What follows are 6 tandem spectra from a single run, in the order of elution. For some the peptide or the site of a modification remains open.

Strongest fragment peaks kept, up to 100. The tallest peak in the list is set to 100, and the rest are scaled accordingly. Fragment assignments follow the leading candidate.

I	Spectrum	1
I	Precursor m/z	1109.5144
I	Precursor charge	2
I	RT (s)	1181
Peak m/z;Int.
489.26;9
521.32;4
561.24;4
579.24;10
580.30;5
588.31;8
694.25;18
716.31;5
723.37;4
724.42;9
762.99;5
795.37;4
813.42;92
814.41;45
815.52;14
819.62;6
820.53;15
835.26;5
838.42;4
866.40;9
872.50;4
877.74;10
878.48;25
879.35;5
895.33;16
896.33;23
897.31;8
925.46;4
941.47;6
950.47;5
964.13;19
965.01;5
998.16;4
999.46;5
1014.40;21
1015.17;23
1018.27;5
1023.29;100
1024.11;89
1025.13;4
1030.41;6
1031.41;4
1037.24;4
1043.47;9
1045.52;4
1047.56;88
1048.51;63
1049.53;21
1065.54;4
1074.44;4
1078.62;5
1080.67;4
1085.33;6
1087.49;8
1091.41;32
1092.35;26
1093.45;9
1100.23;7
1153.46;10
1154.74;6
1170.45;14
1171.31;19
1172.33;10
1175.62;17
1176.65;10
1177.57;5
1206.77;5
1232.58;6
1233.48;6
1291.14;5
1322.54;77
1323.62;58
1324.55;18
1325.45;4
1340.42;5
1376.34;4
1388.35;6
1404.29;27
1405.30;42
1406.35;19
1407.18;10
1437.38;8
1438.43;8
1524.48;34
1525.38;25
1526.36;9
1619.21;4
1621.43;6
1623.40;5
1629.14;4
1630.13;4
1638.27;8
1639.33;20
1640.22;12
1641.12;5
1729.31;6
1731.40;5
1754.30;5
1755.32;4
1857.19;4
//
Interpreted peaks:
ion	m/z
y4	489.26
y6	716.31
y7	813.42
y8	950.47
y9	1047.56
y11	1175.62
y12	1322.54
y13	1437.38
y14	1524.48
y15++	820.53
y16++	877.74
y18++	1023.29
b5	579.24
b6	694.25
b8	896.33
b9	1043.47
b10	1100.23
b11	1171.31
b13	1405.30
y7-H2O	795.37
y9-NH3	1030.41
b5-H2O	561.24
b11-H2O	1153.46
b13-NH3	1388.35
a9	1015.17
b5 13C	580.30
y7 13C	814.41
b8 13C	897.31
y9-NH3 13C	1031.41
y9 13C	1048.51
b11 13C	1172.33
y11 13C	1176.65
y12 13C	1323.62
b13 13C	1406.35
y13 13C	1438.43
y14 13C	1525.38
Best hit: GDYKDN[+0.9840]SDFGAPHPQVQSVR
Chance of being right: 99%

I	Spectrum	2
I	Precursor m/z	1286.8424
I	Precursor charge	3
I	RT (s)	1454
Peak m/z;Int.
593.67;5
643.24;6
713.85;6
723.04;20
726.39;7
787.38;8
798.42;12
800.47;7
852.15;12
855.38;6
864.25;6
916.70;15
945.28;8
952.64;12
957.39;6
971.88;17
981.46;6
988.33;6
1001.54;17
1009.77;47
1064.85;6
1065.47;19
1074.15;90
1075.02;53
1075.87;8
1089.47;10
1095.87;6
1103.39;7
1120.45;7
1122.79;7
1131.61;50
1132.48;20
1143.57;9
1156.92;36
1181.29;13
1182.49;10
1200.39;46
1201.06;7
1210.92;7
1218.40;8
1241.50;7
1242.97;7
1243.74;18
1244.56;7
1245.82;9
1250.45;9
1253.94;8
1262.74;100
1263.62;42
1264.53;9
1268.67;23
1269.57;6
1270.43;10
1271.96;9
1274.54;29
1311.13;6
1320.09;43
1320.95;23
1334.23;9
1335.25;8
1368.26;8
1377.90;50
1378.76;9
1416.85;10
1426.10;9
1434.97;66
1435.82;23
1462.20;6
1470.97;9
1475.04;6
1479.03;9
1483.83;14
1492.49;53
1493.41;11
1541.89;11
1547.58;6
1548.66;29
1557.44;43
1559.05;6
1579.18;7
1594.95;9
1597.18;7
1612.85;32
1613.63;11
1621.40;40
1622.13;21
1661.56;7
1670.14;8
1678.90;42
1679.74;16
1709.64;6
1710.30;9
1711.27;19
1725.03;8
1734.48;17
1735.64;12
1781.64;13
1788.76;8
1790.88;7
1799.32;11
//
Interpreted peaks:
ion	m/z
y12++	723.04
y13++	787.38
y14++	852.15
y15++	916.70
y17++	1009.77
y18++	1074.15
y19++	1131.61
y20++	1181.29
y21++	1262.74
y22++	1320.09
y23++	1377.90
y24++	1434.97
y25++	1492.49
y26++	1557.44
y27++	1621.40
y28++	1678.90
b8	988.33
b9	1103.39
b10	1218.40
y22-H2O++	1311.13
y24-H2O++	1426.10
y28-H2O++	1670.14
b6-H2O	726.39
b7-H2O	855.38
y30+++ or b10-H2O	1200.39
Best hit: EEIQDEEDDDDYVDEGEEEEEEEEEGPRGEKR picked at isotope +2
Chance of being right: 99%

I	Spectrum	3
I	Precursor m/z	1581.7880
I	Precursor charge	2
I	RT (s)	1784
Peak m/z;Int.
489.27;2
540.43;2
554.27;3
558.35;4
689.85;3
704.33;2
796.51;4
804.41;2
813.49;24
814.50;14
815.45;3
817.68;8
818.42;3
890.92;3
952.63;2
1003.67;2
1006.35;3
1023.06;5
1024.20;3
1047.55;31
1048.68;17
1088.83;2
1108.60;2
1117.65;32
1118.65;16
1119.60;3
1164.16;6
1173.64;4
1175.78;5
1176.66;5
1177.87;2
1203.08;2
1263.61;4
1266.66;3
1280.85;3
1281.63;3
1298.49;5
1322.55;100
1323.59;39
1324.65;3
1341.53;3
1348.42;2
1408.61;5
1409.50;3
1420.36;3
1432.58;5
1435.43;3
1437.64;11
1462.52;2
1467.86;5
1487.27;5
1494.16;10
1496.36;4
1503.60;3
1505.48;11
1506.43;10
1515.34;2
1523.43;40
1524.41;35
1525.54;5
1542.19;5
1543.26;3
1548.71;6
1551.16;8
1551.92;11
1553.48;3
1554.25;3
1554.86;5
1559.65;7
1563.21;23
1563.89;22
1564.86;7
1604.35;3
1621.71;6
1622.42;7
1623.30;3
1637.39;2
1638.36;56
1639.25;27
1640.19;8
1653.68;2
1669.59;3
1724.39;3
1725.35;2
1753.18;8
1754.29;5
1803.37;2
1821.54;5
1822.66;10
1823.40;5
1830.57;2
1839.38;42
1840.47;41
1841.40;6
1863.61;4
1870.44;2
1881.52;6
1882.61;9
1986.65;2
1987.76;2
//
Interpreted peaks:
ion	m/z
y4	489.27
y7	813.49
y9	1047.55
y11	1175.78
y12	1322.55
y13	1437.64
y26++	1496.36
b7	817.68
b10	1117.65
b12	1408.61
b13	1523.43
b27++	1494.16
y7-NH3	796.51
y15-NH3	1621.71
b5-NH3	558.35
b11-NH3	1263.61
b16-NH3	1822.66
y7 13C	814.50
y9 13C	1048.68
y12 13C	1323.59
b12 13C	1409.50
b13 13C	1524.41
Best hit: GLQYLLEKGDYKDNSDFGAPHPQVQSVR picked at isotope +1
Chance of being right: 90%
Competing matches: GLQYLLEKGDYKDN[+0.9840]SDFGAPHPQVQSVR, probability 5%

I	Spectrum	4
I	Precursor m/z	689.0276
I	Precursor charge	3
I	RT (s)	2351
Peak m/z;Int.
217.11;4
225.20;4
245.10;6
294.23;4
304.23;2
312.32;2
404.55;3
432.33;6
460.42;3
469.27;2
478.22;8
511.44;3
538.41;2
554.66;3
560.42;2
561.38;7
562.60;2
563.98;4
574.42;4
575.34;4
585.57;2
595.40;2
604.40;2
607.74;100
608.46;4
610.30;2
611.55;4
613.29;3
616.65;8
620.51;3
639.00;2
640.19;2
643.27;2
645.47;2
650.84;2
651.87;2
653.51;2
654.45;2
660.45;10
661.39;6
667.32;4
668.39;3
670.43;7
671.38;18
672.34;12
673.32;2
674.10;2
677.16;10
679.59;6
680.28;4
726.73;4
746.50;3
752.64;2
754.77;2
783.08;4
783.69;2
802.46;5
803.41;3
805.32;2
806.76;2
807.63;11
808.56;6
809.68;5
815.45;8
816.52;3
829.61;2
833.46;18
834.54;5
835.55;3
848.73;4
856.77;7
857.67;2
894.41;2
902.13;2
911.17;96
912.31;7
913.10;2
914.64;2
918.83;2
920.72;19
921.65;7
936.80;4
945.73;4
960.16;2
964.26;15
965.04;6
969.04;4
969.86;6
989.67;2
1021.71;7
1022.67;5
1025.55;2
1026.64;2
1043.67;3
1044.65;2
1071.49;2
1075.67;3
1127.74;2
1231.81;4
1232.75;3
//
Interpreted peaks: none
Best hit: none found

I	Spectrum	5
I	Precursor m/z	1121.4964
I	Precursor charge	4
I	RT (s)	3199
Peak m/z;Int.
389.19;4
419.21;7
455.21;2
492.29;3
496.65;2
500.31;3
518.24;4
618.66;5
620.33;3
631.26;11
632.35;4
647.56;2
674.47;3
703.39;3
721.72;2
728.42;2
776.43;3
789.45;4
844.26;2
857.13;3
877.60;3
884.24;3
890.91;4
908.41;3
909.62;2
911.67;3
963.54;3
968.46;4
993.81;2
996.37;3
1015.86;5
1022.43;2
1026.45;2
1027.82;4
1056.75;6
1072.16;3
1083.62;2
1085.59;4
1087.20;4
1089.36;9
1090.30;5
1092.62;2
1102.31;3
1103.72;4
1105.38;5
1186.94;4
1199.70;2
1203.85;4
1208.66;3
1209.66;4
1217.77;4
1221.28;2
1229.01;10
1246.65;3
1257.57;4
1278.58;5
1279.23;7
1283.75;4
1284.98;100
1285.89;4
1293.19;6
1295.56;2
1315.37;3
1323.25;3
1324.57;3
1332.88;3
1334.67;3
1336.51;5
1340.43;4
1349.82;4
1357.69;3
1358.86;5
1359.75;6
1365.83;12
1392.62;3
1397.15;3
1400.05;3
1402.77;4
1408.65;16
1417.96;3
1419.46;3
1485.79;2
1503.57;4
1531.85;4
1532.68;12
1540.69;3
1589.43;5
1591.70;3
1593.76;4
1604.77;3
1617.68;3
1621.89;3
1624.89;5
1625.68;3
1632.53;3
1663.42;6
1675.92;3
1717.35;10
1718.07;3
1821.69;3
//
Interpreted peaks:
ion	m/z
y7	968.46
y12	1485.79
y21++	1229.01
y27++	1532.68
y33+++	1284.98
b3	389.19
b4	518.24
b5	631.26
b6	728.42
b11	1419.46
b25-H2O++ or y36+++	1408.65
b5 13C	632.35
Best hit: C[+57.0215]VEELPEWNFDGSSTFQSEGSNSDMYLHPVAMFRDPFR picked at isotope +1
Chance of being right: 70%
Competing matches: C[+57.0215]VEELPEWNFDGSSTFQSEGSN[+0.9840]SDMYLHPVAMFRDPFR, probability 20%

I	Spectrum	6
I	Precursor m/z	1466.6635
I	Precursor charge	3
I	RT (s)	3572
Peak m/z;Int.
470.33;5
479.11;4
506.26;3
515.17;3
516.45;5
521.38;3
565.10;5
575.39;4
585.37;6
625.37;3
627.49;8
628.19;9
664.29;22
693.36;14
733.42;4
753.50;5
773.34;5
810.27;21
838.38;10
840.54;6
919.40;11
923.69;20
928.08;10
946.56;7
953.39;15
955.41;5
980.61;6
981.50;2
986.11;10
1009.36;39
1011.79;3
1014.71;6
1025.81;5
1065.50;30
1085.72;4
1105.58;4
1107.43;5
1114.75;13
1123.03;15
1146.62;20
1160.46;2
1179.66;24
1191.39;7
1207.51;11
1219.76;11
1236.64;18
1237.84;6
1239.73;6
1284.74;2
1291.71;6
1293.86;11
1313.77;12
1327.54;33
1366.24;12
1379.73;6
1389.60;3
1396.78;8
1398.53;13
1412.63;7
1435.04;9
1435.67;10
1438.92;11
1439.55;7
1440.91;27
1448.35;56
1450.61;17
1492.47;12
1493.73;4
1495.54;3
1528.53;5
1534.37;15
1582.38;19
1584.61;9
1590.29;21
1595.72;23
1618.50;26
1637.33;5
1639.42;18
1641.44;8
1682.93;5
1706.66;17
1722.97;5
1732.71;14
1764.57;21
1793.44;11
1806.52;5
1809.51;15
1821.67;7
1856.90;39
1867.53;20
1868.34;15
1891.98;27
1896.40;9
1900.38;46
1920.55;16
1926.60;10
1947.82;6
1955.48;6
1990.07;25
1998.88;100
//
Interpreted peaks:
ion	m/z
y5	693.36
y11	1327.54
y11++	664.29
y13	1618.50
y15++	923.69
y16++	980.61
y17++	1009.36
y18++	1065.50
y19++	1123.03
y20++	1179.66
y23++	1389.60
y29++	1706.66
y30++	1764.57
y31++	1856.90
y34++	1998.88
y35+++	1366.24
b32++	1809.51
y32-H2O++	1891.98
y34-H2O++	1990.07
b22++ or b11	1219.76
Best hit: ATEVPVSWDSFNNGDC[+57.0215]FILDLGNNIYQWC[+57.0215]GSGSNKFER picked at isotope +1
Chance of being right: 90%

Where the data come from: The biological material was derived from Rattus norvegicus. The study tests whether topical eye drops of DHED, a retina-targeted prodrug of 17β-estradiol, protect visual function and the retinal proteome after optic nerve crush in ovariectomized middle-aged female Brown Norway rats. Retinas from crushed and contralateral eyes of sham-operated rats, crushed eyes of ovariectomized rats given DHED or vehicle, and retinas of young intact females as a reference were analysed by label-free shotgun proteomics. The sample: strain: Brown Norway; material: retina. Proteolytic enzyme: trypsin. MS instrument: LTQ Orbitrap Velos. Fragment tolerance: 0.5 m/z.